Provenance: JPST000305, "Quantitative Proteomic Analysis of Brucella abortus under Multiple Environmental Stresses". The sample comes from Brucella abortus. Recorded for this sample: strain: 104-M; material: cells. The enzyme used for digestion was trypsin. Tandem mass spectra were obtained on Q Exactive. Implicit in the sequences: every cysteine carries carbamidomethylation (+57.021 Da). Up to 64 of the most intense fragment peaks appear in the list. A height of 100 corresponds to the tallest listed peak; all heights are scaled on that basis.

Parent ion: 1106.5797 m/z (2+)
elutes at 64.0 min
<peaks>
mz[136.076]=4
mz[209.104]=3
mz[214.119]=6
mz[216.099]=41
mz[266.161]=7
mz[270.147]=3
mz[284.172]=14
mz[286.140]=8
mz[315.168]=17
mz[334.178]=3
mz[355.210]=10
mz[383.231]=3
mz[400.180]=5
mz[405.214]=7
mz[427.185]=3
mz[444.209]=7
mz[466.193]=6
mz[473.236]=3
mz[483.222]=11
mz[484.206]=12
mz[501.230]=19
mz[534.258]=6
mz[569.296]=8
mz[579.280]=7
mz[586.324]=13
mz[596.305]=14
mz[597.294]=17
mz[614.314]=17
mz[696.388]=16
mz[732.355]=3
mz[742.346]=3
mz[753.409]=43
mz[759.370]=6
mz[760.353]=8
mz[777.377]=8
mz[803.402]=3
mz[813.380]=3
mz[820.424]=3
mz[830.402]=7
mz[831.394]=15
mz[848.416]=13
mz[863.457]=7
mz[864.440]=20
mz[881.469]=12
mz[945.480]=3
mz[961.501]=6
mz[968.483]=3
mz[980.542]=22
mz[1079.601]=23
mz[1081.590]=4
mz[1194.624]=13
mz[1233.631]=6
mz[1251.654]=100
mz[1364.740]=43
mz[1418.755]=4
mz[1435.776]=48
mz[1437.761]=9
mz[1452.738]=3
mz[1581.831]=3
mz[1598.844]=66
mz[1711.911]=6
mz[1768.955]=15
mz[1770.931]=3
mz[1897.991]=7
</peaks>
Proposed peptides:
1. TNVEGIYAIGDVVQGPMLAHK 99%
PTMs: none; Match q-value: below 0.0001; Source protein: Dihydrolipoyl dehydrogenase (lpdA-2, Q57AY0); Location: 304-324; Species: Brucella abortus; Order not fixed by the main ion series: T1-N2, P16-L18, H20-K21
Marked peaks:
136.076 immonium Y
209.104 int AH
214.119 int NV
216.099 b2
266.161 y2-18
284.172 y2
286.140 int VEG
315.168 b3
334.178 int GIY
355.210 y3
400.180 int NVEG
405.214 int GIYA
427.185 b4-17
444.209 b4
473.236 a5
483.222 b5-18
484.206 b5-17
501.230 b5
586.324 a6
596.305 b6-18
597.294 b6-17
614.314 b6
696.388 y6
753.409 y7
759.370 b7-18
760.353 b7-17
777.377 b7
820.424 a8
830.402 b8-18
831.394 b8-17
848.416 b8
864.440 y8-17
881.469 y8
961.501 b9
980.542 y9
1079.601 y10
1194.624 y11
1233.631 y12-18
1251.654 y12
1364.740 y13
1418.755 y14-17
1435.776 y14
1581.831 y15-17
1598.844 y15
1711.911 y16
1768.955 y17
1897.991 y18